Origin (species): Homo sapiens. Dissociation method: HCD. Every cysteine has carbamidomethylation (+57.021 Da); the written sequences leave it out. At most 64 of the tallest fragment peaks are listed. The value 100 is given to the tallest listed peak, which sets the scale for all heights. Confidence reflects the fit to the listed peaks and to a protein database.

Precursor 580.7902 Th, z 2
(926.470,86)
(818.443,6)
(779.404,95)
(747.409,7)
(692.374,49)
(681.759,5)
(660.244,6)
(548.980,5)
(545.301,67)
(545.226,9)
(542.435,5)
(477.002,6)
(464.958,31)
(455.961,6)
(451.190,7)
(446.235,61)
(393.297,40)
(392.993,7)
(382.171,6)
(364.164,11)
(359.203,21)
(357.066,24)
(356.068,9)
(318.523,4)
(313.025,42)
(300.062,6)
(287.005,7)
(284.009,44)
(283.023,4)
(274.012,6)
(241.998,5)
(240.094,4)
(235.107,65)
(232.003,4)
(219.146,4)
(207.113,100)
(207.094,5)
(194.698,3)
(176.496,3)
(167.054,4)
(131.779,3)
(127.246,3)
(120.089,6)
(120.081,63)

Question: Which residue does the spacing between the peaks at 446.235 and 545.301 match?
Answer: The interval measures 99.066 and matches valine (V), residue mass 99.068.

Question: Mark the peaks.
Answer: 120.081 is imm. F, 207.113 is a2, 235.107 is b2, 359.203 is y3, 364.164 is b3-18, 382.171 is b3, 446.235 is y4, 545.301 is y5, 692.374 is y6, 779.404 is y7, 926.470 is y8

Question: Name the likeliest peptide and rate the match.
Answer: SFFSFVSPSR
Certainty: 0.99

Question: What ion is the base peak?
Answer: What appears at m/z 207.113 is a2, namely the first 2 residues (SF), charge 1+, minus CO.

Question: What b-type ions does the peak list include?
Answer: b2 and b3.

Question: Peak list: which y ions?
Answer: y3, y4, y5, y6, y7 and y8.

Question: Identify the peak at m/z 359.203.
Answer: For m/z 359.203, the assignment is y3: the last 3 residues (PSR), charge 1+.